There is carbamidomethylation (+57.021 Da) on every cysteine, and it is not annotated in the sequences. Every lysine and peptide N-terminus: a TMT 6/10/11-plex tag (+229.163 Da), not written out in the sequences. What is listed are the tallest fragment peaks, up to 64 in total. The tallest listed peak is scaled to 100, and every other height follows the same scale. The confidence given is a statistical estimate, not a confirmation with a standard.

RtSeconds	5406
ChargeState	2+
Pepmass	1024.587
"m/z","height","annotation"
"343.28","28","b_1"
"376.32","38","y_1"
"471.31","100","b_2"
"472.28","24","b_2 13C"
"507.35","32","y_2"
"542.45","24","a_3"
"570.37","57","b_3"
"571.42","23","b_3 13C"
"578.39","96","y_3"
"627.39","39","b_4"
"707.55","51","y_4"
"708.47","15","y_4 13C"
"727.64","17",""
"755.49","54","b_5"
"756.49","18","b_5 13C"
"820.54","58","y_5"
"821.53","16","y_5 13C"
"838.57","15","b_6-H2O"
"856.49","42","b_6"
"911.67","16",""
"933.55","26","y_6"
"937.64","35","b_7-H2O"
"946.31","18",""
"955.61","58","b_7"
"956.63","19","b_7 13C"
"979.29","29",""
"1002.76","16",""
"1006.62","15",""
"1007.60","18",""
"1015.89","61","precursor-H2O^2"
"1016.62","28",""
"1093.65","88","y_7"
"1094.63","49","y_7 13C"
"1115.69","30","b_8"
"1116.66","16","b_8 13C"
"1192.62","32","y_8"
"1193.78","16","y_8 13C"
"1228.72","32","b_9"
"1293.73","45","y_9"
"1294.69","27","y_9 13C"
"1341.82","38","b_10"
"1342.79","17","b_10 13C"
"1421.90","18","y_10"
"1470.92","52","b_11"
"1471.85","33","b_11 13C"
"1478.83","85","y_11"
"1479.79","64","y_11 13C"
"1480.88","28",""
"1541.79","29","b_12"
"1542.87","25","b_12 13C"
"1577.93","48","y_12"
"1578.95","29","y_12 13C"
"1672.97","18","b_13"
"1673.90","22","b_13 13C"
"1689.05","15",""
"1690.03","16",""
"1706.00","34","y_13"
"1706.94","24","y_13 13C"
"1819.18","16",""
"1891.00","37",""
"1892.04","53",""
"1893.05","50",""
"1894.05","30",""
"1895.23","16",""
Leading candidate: IQVGQTVCILEAMK - 99%
Monoisotopic mass: 2047.1575 Da; Intensity explained: 81%; Bond coverage: 13 of 13; Protein: Biotin carboxyl carrier protein of acetyl-CoA carboxylase (accB, Q54761); Organism: Synechococcus elongatus; Neutral mass: 2047.159 Da; Residues whose order the peaks leave open: none

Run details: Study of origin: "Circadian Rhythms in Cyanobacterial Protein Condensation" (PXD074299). Organism: Synechococcus elongatus PCC 7942 = FACHB-805. Experimental condition: strain: PCC 7942; time: dusk; extract: insoluble pellet fraction. The digestion used trypsin. Tandem mass spectra were obtained on Orbitrap Fusion Lumos by means of CID fragmentation. Fragment m/z values are accurate only to about 0.5.